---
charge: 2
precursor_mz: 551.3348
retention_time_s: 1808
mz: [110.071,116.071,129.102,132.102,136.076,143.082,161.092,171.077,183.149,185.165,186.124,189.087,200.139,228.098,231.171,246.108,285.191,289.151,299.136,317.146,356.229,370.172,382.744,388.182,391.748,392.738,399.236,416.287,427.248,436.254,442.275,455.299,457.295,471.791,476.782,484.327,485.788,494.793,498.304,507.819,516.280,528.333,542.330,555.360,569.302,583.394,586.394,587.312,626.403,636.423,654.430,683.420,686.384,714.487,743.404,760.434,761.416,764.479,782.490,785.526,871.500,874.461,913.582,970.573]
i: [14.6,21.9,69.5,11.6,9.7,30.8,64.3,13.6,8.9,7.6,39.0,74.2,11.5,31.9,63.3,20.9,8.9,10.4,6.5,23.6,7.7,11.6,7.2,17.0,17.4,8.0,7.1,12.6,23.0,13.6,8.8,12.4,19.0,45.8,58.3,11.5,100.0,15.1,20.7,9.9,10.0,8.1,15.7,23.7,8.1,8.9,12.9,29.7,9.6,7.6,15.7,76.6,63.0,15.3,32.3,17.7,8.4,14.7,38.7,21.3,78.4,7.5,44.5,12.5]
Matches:
- STGAAKAVGKVI (confidence 0.50)
- STGAAKAVGKVL (confidence 0.50)
These differ only by I and L, which have the same mass.
Fragment matches for the first candidate:
132.102: y1+
143.082: int AA
161.092: a2+
171.077: b2-H2O+
186.124: int GK
189.087: b2+
200.139: int AK
228.098: b3-H2O+
231.171: y2+
246.108: b3+
285.191: int VGK
289.151: a4+
299.136: b4-H2O+
317.146: b4+
356.229: int KAVG
370.172: b5-H2O+
388.182: b5+
416.287: y4+
427.248: b10-H2O++
436.254: b10++
457.295: y10++
476.782: b11-H2O++
485.788: b11++
507.819: y11++
516.280: b6+
542.330: parent-H2O++
569.302: b7-H2O+
586.394: y6+
587.312: b7+
686.384: b8+
714.487: y7+
743.404: b9+
785.526: y8+
871.500: b10+
913.582: y10+
970.573: b11+

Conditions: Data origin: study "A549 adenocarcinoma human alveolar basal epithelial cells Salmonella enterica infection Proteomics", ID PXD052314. Organisms in this study: Escherichia coli and Homo sapiens. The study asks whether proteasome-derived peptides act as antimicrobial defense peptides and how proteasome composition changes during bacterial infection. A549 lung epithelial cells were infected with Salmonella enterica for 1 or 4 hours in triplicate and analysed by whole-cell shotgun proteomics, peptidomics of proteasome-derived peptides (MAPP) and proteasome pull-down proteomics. Sample details: strain: A549; material: cells. Keep in mind that nobody digested this sample with a protease before measuring it. Setup: Orbitrap Exploris 480, HCD.